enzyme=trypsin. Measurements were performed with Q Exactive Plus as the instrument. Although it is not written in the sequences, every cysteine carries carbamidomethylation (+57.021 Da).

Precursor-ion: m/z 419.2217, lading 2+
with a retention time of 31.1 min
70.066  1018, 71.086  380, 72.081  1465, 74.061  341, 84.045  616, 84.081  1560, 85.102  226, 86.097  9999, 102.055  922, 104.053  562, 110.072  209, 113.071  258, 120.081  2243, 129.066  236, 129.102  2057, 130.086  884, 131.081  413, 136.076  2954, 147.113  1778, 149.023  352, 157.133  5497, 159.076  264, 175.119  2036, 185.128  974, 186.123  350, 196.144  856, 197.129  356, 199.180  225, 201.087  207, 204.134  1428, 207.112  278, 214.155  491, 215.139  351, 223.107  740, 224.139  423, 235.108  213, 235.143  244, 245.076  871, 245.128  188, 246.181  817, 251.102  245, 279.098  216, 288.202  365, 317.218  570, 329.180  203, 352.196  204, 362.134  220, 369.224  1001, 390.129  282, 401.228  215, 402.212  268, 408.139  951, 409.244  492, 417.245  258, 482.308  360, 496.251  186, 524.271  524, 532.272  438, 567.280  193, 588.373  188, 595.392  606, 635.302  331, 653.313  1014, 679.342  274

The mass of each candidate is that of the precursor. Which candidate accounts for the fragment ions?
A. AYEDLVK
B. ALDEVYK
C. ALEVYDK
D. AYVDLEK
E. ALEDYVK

E
b and y ions that find a matching peak: 3 for A, 4 for B, 4 for C, 2 for D and 6 for E.

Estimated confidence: 98%
Ion assignments:
y1 +K 147.113
y2 +V 246.181
y3 +Y 409.244
y4 +D 524.271
y5 +E 653.313
b2 +AL 185.128
y1-H2O 129.102
y1-NH3 130.086
y5-H2O 635.302
a2 157.133
int(ED) 245.076
int(DY-CO) 251.102
int(DY) 279.098
int(EDY-H2O) 390.129
int(EDY) 408.139
immonium V 72.081
immonium E-H2O 84.045
immonium K-NH3 84.081
immonium L/I 86.097
immonium E 102.055
immonium Y 136.076